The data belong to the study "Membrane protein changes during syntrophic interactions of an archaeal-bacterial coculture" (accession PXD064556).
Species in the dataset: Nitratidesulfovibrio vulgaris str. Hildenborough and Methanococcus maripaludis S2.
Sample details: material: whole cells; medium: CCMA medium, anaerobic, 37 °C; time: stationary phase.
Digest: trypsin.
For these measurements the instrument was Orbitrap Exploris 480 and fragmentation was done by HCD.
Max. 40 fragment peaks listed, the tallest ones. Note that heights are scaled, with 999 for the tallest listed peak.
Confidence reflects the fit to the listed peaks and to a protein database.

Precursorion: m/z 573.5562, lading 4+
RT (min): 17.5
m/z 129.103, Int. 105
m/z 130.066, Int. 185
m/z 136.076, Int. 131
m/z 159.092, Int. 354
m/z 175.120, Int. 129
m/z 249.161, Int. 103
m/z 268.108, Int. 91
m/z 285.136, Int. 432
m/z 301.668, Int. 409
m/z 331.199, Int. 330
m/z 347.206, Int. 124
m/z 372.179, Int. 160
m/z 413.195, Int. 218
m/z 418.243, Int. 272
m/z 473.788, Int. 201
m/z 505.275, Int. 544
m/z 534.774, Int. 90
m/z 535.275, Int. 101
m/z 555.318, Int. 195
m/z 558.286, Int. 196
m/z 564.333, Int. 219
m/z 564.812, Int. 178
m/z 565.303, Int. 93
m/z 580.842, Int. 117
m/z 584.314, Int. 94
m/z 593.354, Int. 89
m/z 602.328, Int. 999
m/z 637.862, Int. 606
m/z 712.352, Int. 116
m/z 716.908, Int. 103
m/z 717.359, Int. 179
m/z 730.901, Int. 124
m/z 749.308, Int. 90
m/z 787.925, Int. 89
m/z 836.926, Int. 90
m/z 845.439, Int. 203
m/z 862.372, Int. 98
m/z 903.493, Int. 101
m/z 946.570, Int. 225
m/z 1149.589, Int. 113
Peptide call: FHQKPGRPVLNWNDPSATAR
Probability correct: 0.99
Not ruled out: -
Monoisotopic mass: 2290.1719 Da; Cleavages seen: 11 of 19; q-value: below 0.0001; Residues the ladder does not order: F1-H2, K4-L10, T18-A19
Peaks accounted for:
- 175.120: y1
- 347.206: y3
- 418.243: y4
- 505.275: y5
- 602.328: y6
- 301.668: y6++
- 717.359: y7
- 285.136: b2
- 413.195: b3
- 580.842: b10++
- 637.862: b11++
- 730.901: b12++
- 787.925: b13++
- 845.439: b14++
- 712.352: y13-NH3++
- 836.926: b14-NH3++
- 159.092: imm(W)